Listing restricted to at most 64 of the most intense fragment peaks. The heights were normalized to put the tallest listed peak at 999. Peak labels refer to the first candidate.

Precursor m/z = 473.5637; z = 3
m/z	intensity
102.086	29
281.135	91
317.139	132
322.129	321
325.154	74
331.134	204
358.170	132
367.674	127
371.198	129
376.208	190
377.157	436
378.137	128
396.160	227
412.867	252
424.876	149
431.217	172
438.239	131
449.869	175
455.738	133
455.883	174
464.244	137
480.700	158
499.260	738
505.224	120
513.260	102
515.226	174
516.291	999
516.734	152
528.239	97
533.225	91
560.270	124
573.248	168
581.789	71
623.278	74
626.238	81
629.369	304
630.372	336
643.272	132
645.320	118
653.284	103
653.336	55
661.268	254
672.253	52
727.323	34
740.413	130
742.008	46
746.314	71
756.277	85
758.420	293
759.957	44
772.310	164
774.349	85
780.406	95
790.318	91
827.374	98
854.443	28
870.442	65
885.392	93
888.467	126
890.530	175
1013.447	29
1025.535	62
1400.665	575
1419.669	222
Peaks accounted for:
516.291	y4
629.369	y5
758.420	y6
645.320	y10^2+
661.268	b5
331.134	b5^2+
790.318	b6
573.248	b9^2+
371.198	y3-NH3
499.260	y4-NH3
740.413	y6-H2O
870.442	y7-NH3
377.157	b3-H2O
378.137	b3-NH3
322.129	b5-H2O^2+
772.310	b6-H2O
885.392	b7-H2O
1013.447	b8-H2O
Peptide: EHQHEEIQNVR [firm]
Mods: none | Elemental formula: C58H91N21O21 | Precursor error: -0.4 ppm | Explained intensity: 44% | Backbone bonds with an ion: 5 of 10 | From protein: Atlastin-3 (ATL3, Q6DD88) | Taxon: Homo sapiens | Residues whose order the peaks leave open: H2-E5, Q8-N9, V10-R11

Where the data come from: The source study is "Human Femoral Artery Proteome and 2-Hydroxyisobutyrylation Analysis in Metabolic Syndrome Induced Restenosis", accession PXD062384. Source species: Homo sapiens. Protein cleavage by trypsin. Instrument of acquisition: timsTOF Pro. The peak lists were processed by MaxQuant, which moves fragments of known charge to their 1+ m/z.